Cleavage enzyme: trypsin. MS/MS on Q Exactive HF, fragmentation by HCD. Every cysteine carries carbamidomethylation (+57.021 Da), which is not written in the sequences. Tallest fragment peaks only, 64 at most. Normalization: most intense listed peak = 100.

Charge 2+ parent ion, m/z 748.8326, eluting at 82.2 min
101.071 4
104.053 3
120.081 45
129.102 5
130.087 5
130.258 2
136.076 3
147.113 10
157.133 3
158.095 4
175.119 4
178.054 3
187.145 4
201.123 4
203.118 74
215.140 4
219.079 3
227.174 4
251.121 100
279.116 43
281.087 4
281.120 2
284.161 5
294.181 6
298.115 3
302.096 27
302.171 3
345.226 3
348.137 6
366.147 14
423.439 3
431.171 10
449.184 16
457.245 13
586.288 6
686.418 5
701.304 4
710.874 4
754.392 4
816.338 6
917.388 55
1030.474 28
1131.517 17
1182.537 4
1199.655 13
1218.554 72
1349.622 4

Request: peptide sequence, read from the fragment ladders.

Precursor record: m/z 748.8326 | charge 2+ | neutral mass 1495.651 Da.

With water plus a proton (19.018) as the starting point, the y ladder from the C-terminus reads:
y1 147.113: +128.095 = K
y2 294.181: +147.068 = F
y3 457.245: +163.064 = Y
y4 586.288: +129.043 = E
y6 816.338: +230.050 = possibly D + D
y7 917.388: +101.050 = T
y8 1030.474: +113.086 = L/I
y9 1131.517: +101.043 = T
y10 1218.554: +87.037 = S
Mass difference, last y ion to MH+: 278.10 = tentatively D + Y, or F + M, order unknown

b series, N-terminal end first, starting from the mass of a proton (1.007):
b2 279.116: +278.109 = tentatively D + Y, or F + M, order unknown
b3 366.147: +87.031 = S

That gives [gap 278.109]STLT[gap 230.050]EYFK; these steps do not settle the rest. Each L may be isoleucine.

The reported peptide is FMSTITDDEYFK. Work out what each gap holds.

FM accounts for the 278.109 gap (calc. 278.109).
DD accounts for the 230.050 gap (calc. 230.054).
Whole peptide: calculated 1495.654 Da, measured 1495.651.

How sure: high, 99%
Peak assignments:
- y1, 147.113
- y2, 294.181
- y3, 457.245
- y4, 586.288
- y6, 816.338
- y7, 917.388
- y8, 1030.474
- y9, 1131.517
- y10, 1218.554
- b2, 279.116
- b3, 366.147
- y1-H2O, 129.102
- y1-NH3, 130.087
- b3-H2O, 348.137
- b4-H2O, 449.184
- a2, 251.121
- internal-TI-CO, 187.145
- internal-TI, 215.140
- internal-MS, 219.079
- internal-STI-H2O, 284.161
- internal-STI, 302.171
- imm M, 104.053
- imm F, 120.081
- imm Y, 136.076